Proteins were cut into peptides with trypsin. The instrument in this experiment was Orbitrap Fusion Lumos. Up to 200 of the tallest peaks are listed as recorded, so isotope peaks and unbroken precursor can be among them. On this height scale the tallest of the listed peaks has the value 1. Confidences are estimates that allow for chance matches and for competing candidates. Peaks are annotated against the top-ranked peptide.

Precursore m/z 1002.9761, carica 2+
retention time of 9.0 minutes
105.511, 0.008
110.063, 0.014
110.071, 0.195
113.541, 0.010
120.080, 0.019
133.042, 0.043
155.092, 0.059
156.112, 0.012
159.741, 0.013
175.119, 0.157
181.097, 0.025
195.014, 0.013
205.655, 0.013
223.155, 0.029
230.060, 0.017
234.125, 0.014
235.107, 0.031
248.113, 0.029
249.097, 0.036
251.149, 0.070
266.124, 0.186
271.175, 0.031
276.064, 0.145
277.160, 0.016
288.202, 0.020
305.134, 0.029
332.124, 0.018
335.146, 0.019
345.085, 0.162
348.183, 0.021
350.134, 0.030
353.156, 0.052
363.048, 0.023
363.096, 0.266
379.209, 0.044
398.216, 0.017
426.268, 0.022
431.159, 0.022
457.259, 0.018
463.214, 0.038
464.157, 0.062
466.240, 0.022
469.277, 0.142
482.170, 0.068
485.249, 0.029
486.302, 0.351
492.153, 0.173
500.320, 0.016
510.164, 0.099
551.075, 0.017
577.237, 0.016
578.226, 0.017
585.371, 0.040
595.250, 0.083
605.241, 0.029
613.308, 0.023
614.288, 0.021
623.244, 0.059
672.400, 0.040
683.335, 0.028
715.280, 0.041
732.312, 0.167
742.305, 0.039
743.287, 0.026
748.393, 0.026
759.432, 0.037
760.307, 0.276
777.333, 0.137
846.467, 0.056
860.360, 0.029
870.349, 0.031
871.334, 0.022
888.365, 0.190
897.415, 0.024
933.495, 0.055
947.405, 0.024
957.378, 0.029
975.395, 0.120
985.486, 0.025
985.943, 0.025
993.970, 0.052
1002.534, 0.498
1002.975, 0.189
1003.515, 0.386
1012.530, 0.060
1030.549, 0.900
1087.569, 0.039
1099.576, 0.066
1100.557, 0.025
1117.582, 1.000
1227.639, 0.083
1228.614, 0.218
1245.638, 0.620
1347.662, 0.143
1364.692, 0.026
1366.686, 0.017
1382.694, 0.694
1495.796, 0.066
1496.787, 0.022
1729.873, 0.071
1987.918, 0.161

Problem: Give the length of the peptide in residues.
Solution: It has 18 residues.

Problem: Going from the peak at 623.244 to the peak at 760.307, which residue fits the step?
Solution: Difference 137.063, in line with histidine (H) (residue mass 137.059).

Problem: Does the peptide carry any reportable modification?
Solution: Yes, record carbamidomethylation on C1.

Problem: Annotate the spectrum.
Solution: 110.071 -> H immonium; 120.080 -> F immonium; 133.042 -> a1; 175.119 -> y1; 223.155 -> int(LH-CO); 235.107 -> int(SF); 251.149 -> int(LH); 266.124 -> int(HQ); 271.175 -> y2-NH3; 276.064 -> b2; 288.202 -> y2; 332.124 -> int(DSF-H2O); 335.146 -> int(HQS-H2O); 345.085 -> b3-H2O; 350.134 -> int(DSF); 353.156 -> int(HQS); 363.096 -> b3; 379.209 -> int(LHQ); 398.216 -> int(FLH); 463.214 -> int(DSFL); 466.240 -> int(LHQS); 469.277 -> y4-NH3; 482.170 -> a4; 485.249 -> int(SFLH); 486.302 -> y4; 492.153 -> b4-H2O; 510.164 -> b4; 585.371 -> y5; 595.250 -> a5; 605.241 -> b5-H2O; 623.244 -> b5; 672.400 -> y6; 683.335 -> y13-NH3^2+; 732.312 -> a6; 748.393 -> y14^2+; 759.432 -> y7; 760.307 -> b6; 846.467 -> y8; 870.349 -> b7-H2O; 871.334 -> b7-NH3; 888.365 -> b7; 933.495 -> y9; 947.405 -> a8; 957.378 -> b8-H2O; 975.395 -> b8; 993.970 -> precursor-H2O^2+; 1002.975 -> precursor^2+; 1012.530 -> y10-H2O; 1030.549 -> y10; 1099.576 -> y11-H2O; 1100.557 -> y11-NH3; 1117.582 -> y11; 1227.639 -> y12-H2O; 1228.614 -> y12-NH3; 1245.638 -> y12; 1364.692 -> y13-H2O; 1382.694 -> y13; 1729.873 -> y16

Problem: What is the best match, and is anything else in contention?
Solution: C[+57.0215]DSFLHQSPSSSSVPTLR, probability 99%

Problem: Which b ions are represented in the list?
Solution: b2, b3, b4, b5, b6, b7 and b8.

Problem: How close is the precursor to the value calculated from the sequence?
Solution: Compared with the calculated m/z (1002.9758), the error amounts to +0.3 ppm.

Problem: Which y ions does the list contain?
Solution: y1, y2, y4, y5, y6, y7, y8, y9, y10, y11, y12, y13, y14 and y16.

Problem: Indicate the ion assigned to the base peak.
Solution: What appears at m/z 1117.582 is y11, namely the last 11 residues (SPSSSSVPTLR), charge 1+.